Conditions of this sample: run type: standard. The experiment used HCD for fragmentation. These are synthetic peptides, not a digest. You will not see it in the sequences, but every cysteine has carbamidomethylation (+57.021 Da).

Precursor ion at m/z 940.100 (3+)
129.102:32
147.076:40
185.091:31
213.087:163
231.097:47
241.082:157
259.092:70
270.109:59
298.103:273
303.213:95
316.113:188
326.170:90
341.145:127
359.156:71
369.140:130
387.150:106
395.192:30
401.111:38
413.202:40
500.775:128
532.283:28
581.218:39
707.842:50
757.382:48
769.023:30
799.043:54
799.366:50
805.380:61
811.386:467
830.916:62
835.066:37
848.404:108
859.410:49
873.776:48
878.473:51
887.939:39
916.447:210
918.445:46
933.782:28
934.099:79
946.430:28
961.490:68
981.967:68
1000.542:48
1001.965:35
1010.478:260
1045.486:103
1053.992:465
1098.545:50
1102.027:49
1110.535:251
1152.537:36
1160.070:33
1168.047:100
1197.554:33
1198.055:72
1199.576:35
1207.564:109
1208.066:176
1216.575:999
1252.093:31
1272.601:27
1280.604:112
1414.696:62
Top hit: EEGAPDLSGMGNFVTNTHLGCVNDRK 0.99
Calculated mass: 2817.2810 Da
Share of listed intensity explained: 78%
Backbone bonds with an ion: 18 of 25
Measured neutral mass: 2817.278 Da
Peaks accounted for: 129.10 (y1-H2O) | 185.09 (internal PD-CO) | 213.09 (internal PD) | 231.10 (a2) | 241.08 (b2-H2O) | 259.09 (b2) | 298.10 (b3-H2O) | 303.21 (y2) | 316.11 (b3) | 326.17 (internal PDL) | 341.15 (internal GAPD) | 359.16 (a4) | 369.14 (b4-H2O) | 387.15 (b4) | 413.20 (internal PDLS) | 532.28 (y4) | 581.22 (b6-H2O) | 707.84 (y12^2+) | 757.38 (y13^2+) | 830.92 (y14^2+) | 835.07 (y23^3+) | 848.40 (y7) | 887.94 (y15^2+) | 916.45 (y16^2+) | 934.10 (parent-H2O^3+) | 961.49 (y8) | 981.97 (y17^2+) | 1001.97 (y18-NH3^2+) | 1010.48 (y18^2+) | 1045.49 (y19-NH3^2+) | 1053.99 (y19^2+) | 1098.55 (y9) | 1102.03 (y20-NH3^2+) | 1110.54 (y20^2+) | 1168.05 (y21^2+) | 1207.56 (y22-H2O^2+) | 1208.07 (y22-NH3^2+) | 1216.58 (y22^2+) | 1252.09 (y23^2+) | 1280.60 (y24^2+) | 1414.70 (y12)